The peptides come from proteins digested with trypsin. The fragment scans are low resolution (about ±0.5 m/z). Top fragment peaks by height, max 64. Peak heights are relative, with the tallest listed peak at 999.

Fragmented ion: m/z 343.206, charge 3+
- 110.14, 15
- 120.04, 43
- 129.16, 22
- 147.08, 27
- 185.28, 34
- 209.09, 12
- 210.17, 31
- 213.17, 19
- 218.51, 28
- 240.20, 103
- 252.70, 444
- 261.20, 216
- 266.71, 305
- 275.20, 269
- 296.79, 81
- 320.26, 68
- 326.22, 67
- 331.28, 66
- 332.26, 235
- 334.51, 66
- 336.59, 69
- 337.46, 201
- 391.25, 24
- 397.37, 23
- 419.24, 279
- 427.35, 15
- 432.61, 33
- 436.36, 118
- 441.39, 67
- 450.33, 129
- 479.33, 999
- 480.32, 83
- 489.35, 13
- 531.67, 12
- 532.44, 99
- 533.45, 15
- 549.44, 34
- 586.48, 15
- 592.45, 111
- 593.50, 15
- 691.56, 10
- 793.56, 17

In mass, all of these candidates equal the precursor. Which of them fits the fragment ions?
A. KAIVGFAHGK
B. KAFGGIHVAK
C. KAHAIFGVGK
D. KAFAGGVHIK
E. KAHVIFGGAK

KAHVIFGGAK, option E. Matched ions (b and y): 3 for A, 4 for B, 7 for C, 6 for D and 14 for E.

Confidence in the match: confident, 99%
Identified fragments: y(5) 479.33, b(4)-NH3 419.24, y(3) 275.20, y(4) 332.26, y(9) 2+ 450.33, b(4) 436.36, y(6) 592.45, y(5) 2+ 240.20, b(5)-NH3 532.44, y(5) iso1 480.32, y(6) 2+ 296.79, b(3)-NH3 320.26, imm(F) 120.04, b(5) 549.44, y(1) 147.08, y(1)-H2O 129.16, imm(H) 110.14, b(5)-NH3 iso1 533.45, y(6) iso1 593.50, y(7) 691.56